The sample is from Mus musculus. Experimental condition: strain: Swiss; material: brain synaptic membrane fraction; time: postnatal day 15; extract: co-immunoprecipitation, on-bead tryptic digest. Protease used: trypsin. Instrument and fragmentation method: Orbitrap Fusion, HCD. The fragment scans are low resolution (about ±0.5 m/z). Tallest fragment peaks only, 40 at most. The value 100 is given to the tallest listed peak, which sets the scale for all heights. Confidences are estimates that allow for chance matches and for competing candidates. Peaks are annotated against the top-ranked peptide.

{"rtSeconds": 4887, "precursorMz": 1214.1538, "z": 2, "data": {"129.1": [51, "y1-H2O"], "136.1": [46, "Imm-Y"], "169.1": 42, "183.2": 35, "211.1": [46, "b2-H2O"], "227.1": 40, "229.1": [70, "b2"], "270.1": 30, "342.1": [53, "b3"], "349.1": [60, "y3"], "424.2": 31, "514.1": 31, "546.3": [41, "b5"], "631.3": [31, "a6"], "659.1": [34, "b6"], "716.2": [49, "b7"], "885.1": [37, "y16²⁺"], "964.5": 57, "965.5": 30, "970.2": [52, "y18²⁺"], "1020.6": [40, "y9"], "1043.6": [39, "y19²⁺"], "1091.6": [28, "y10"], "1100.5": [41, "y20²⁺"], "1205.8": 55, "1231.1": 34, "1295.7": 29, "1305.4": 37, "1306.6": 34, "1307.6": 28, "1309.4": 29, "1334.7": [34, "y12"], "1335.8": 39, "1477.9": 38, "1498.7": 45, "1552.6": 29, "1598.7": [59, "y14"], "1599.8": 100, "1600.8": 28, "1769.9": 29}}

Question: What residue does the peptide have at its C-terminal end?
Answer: The residue is lysine (K).

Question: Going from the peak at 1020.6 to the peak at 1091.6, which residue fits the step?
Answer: Gap 71.0: alanine (A), residue mass 71.0.

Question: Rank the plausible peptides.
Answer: VELFGLGITYDQASTKELITTK (prob. 99%)